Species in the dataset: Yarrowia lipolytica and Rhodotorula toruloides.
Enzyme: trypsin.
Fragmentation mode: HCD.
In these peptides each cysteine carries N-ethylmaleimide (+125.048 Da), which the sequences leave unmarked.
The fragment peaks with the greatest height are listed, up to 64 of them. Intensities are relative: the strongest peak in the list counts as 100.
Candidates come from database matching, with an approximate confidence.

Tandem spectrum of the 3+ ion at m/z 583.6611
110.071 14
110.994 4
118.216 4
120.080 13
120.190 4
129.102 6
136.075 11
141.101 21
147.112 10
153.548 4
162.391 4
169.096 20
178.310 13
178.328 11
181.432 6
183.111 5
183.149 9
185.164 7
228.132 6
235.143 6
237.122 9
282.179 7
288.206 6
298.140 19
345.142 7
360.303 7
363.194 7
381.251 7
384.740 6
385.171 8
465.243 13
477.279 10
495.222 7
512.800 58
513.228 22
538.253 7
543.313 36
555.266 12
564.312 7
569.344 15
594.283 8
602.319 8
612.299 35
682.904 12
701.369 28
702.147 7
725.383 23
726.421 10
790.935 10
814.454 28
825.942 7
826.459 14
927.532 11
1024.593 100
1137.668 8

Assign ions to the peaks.
| m/z | ion |
|---|---|
| 147.112 | y1 +K |
| 465.243 | y4 +NGF |
| 564.312 | y5 +V |
| 701.369 | y6 +H |
| 814.454 | y7 +L |
| 927.532 | y8 +I |
| 1024.593 | y9 +P |
| 512.800 | y9 2+ |
| 1137.668 | y10 +L |
| 569.344 | y10 2+ |
| 682.904 | y13 2+ +GAV |
| 726.421 | y14 2+ +S |
| 790.935 | y15 2+ +E |
| 826.459 | y16 2+ +A |
| 169.096 | b2 +PA |
| 298.140 | b3 +E |
| 385.171 | b4 +S |
| 513.228 | b6 +GA |
| 612.299 | b7 +V |
| 725.383 | b8 +L |
| 129.102 | y1-H2O |
| 495.222 | b6-H2O |
| 594.283 | b7-H2O |
| 141.101 | a2 |
| 228.132 | int GAV |
| 345.142 | int AESG |
| 381.251 | int AVLP |
| 110.071 | H immonium |
| 120.080 | F immonium |

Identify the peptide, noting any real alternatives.
PAESGAVLPILHVNGFK
Certainty: 99%

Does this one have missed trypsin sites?
None.

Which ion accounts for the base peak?
m/z 1024.593 = y9; the last 9 residues (PILHVNGFK), charge 1+.

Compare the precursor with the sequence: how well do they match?
The mass error is -0.4 ppm, as the calculated m/z is 583.6613.

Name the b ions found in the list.
b2, b3, b4, b6, b7 and b8.